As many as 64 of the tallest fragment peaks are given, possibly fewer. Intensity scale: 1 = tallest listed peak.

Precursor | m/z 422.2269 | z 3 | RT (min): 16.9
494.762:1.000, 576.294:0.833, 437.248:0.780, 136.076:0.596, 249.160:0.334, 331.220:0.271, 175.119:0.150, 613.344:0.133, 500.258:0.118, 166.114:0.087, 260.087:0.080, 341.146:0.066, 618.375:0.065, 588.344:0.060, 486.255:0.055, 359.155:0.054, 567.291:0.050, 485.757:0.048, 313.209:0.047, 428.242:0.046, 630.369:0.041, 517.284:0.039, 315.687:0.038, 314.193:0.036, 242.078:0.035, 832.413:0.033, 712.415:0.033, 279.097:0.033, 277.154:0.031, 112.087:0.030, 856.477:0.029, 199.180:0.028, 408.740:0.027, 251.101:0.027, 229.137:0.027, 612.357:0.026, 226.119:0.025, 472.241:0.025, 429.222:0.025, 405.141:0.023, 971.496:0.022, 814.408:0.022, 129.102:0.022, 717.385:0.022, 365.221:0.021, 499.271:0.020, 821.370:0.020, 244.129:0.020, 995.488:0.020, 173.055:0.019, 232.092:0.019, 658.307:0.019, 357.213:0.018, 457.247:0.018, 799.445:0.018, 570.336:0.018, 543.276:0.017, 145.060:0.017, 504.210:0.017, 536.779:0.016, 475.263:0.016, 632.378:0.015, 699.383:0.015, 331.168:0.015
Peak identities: 494.762 is y9 2+; 576.294 is y10 2+; 437.248 is y8 2+; 136.076 is immonium Y; 249.160 is a2; 331.220 is y2; 175.119 is y1; 613.344 is y5-NH3; 500.258 is y4-NH3; 166.114 is y2 2+; 260.087 is DGS internal; 486.255 is y9-H2O 2+ 13C; 359.155 is DGSV internal; 567.291 is y10-H2O 2+; 485.757 is y9-H2O 2+; 313.209 is y2-H2O; 630.369 is y5; 517.284 is y4; 315.687 is y5 2+; 314.193 is y2-NH3; 242.078 is DGS-H2O internal; 712.415 is y6-NH3; 279.097 is YD internal; 277.154 is b2; 112.087 is immonium R-NH3; 408.740 is y7 2+; 251.101 is YD-CO internal; 612.357 is y5-H2O; 226.119 is GSV-H2O internal; 429.222 is y3-NH3; 971.496 is y9-NH3; 365.221 is y6 2+; 499.271 is y4-H2O; 244.129 is GSV internal; 173.055 is DG internal; 357.213 is GSVI internal; 799.445 is y7-NH3; 145.060 is GS internal; 536.779 is b10-H2O 2+
Peptide matches:
1) LYDGSVIADRR 0.99
PTMs: none
Theoretical neutral mass: 1263.6571 Da
Matched intensity: 89%
Bonds covered: 9 of 10
From protein: Peptidase M42 family protein (Amuc_0867, B2UQG5)
Location: 256-266
Precursor neutral mass: 1263.659 Da

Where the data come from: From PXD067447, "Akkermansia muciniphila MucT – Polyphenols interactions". The sample comes from Akkermansia muciniphila ATCC BAA-835. The sample: strain: MucT (ATCC BAA-835); material: cells; medium: basal medium; treatment: vehicle control; time: 21 h. The proteins underwent trypsin digestion. Mass spectrometer Orbitrap Exploris 480, fragmentation HCD.